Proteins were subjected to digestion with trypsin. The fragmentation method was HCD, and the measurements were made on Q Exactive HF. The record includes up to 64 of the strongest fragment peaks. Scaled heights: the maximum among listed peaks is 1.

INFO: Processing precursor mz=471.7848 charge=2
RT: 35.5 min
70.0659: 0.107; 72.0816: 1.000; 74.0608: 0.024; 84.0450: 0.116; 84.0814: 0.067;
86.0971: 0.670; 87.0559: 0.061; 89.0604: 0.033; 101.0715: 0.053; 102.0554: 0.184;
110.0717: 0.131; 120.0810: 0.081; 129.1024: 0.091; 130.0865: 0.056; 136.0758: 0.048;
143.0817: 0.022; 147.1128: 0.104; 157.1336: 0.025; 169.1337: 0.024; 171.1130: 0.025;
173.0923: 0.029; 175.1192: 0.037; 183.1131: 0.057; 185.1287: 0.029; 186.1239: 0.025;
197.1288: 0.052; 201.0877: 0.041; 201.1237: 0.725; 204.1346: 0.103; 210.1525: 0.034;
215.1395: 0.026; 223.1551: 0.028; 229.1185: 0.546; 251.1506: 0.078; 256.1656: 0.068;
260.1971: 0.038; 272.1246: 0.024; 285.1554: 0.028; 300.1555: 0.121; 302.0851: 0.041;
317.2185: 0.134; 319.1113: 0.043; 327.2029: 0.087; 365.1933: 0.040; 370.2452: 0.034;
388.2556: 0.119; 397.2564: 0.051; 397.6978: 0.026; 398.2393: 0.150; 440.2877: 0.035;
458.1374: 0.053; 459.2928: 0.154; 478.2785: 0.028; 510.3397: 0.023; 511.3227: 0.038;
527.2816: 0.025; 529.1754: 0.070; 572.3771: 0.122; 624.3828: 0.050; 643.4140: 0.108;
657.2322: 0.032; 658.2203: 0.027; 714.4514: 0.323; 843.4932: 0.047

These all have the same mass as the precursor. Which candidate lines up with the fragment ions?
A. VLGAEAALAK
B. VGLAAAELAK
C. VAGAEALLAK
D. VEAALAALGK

D fits best.

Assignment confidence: firm
Fragment ions: 147.1128 -> y1, 204.1346 -> y2, 317.2185 -> y3, 388.2556 -> y4, 459.2928 -> y5, 572.3771 -> y6, 643.4140 -> y7, 714.4514 -> y8, 843.4932 -> y9, 229.1185 -> b2, 300.1555 -> b3, 129.1024 -> y1-18, 130.0865 -> y1-17, 186.1239 -> y2-18, 370.2452 -> y4-18, 201.1237 -> a2, 143.0817 -> internal AA, 157.1336 -> internal AL-28, 171.1130 -> internal LG, 173.0923 -> internal EA-28, 185.1287 -> internal AL, 201.0877 -> internal EA, 256.1656 -> internal AAL, 272.1246 -> internal EAA, 327.2029 -> internal AALA, 72.0816 -> immonium V, 84.0450 -> immonium E-18, 84.0814 -> immonium K-17, 86.0971 -> immonium L/I, 102.0554 -> immonium E